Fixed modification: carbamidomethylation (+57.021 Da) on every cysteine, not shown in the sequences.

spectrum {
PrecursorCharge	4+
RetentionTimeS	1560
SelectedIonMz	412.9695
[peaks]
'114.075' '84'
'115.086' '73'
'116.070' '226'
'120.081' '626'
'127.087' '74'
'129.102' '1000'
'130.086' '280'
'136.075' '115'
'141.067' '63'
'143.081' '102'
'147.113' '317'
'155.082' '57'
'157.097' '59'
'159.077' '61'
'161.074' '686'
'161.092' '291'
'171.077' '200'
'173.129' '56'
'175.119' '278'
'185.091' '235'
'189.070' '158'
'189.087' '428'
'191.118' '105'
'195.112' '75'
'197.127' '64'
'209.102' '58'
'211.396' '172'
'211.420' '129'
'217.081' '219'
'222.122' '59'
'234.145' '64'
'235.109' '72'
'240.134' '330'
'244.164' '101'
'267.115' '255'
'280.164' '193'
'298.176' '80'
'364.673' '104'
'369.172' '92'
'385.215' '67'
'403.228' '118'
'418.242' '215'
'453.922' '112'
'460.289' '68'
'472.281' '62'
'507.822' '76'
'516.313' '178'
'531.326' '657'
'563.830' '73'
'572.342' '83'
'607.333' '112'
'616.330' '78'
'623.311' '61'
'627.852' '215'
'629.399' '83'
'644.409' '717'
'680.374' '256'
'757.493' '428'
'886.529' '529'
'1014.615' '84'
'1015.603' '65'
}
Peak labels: 129.10 y1-18, 130.09 y1-17, 147.11 y1, 161.07 a2, 161.09 internal-TS-28, 171.08 internal-TS-18, 189.07 b2, 189.09 internal-TS, 217.08 internal-SE, 418.24 y3, 453.92 y11^3, 507.82 y8^2, 531.33 y4, 563.83 y9-17^2, 572.34 y9^2, 627.85 y10-18^2, 644.41 y5, 680.37 y11^2, 757.49 y6, 886.53 y7
Peptide candidates: {"GMTSEEKEILIRDK": "near certain, 99%"}
Modifications: none
Calculated monoisotopic mass: 1647.8502 Da
Intensity explained: 58%
Cleavages seen: 10 of 13
Protein match: Periostin (POSTN, Q15063)
Protein positions: 543-556
Taxon: Homo sapiens
Precursor neutral mass: 1647.849 Da

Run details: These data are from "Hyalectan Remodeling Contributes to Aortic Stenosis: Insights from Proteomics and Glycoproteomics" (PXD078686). Sampled organism(s): Homo sapiens. The sample: material: aortic valve leaflet; extract: 4 M guanidine hydrochloride extract (core matrisome), deglycosylated. The sample was digested using trypsin. Fragmentation by HCD; spectra measured on Q Exactive HF.